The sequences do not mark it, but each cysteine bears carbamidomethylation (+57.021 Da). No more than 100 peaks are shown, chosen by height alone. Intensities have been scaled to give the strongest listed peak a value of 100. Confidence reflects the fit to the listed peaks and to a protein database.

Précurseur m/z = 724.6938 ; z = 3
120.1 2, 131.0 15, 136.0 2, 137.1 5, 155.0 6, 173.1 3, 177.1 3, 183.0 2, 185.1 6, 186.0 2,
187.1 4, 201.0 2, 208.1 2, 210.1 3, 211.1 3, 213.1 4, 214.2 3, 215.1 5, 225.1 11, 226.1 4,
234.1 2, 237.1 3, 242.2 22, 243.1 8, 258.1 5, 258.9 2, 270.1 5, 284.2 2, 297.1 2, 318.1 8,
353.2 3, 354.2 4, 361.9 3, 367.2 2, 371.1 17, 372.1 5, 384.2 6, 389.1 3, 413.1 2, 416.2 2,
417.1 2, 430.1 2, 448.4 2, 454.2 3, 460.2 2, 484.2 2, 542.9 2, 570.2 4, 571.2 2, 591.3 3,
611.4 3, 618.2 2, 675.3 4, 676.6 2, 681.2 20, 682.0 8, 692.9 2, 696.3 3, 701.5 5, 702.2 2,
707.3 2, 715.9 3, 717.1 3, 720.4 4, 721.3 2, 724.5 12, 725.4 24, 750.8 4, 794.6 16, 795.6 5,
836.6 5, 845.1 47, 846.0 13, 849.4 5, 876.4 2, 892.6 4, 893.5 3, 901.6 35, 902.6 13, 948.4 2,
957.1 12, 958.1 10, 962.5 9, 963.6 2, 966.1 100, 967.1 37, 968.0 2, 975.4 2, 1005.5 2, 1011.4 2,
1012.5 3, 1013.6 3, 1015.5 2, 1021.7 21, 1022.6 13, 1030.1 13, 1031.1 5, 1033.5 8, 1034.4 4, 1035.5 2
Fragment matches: 966.1 y17++, 845.1 y15++, 901.6 y16++, 242.2 b2, 371.1 b3, 794.6 y14++, 1030.1 y18++, 957.1 y17-H2O++, 225.1 b2-NH3, 384.2 y3, 155.0 y1, 701.5 y12++, 270.1 y2, 372.1 b3 M+1, 570.2 y5, 353.2 b3-H2O, 136.0 imm. Y, 484.2 b4, 975.4 y9, 120.1 imm. F, 571.2 y5 M+1
Ranked matches: {"IQEITSVR[+10.0083]PYSGNFGENDK[+8.0142]": "99%"}
PTMs: a heavy SILAC label on R8 and a heavy SILAC label on K19; Chemical formula: C81[13C]12H144N20[15N]6O33; Precursor mass error: -0.8 ppm; Intensity explained: 44%; Bonds covered: 11 of 18; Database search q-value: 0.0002; Protein: Alanine--tRNA ligase, mitochondrial (ALA1, P40825); Position in protein: 299-317; Species: Saccharomyces cerevisiae

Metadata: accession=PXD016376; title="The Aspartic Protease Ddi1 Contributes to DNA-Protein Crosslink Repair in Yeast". Source organism: Saccharomyces cerevisiae. Conditions of this sample: material: chromatin fraction. Digestion enzyme: trypsin. Measured on Orbitrap Fusion (HCD). Low-resolution MS/MS; allow 0.5 m/z on fragment masses.